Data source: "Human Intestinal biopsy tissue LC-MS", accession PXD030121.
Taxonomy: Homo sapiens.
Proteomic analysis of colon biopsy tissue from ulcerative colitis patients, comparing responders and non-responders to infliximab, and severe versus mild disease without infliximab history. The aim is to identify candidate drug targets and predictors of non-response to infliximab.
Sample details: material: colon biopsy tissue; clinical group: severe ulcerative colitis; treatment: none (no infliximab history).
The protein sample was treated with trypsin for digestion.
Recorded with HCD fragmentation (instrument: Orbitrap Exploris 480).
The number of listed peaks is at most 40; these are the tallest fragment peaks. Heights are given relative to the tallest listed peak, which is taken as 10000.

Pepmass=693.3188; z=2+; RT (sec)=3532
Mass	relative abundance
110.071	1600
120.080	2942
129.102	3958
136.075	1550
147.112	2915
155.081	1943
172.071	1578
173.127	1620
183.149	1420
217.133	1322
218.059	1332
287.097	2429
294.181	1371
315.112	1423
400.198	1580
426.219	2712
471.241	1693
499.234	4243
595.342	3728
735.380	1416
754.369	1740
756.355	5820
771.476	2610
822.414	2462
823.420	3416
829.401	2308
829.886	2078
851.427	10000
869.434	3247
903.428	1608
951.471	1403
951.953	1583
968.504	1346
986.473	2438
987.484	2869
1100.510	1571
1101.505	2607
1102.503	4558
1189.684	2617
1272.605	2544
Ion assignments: [(147.11, "y_1 +K"), (294.18, "y_2 +F"), (756.36, "y_6"), (869.43, "y_7 +I"), (968.50, "y_8 +V"), (172.07, "b_2 +NG"), (287.10, "b_3 +D"), (129.10, "y_1-18"), (851.43, "y_7-18"), (426.22, "y_7-18^2+"), (951.47, "y_8-17"), (120.08, "Imm-F"), (136.08, "Imm-Y")]
Top hit: NGDMVIPSDYFK - 0.99
Mass error: -7.4 ppm
Explained intensity: 41%
Protein match: Neogenin (NEO1, Q92859)
Protein positions: 377-388
Precursor neutral mass: 1384.623 Da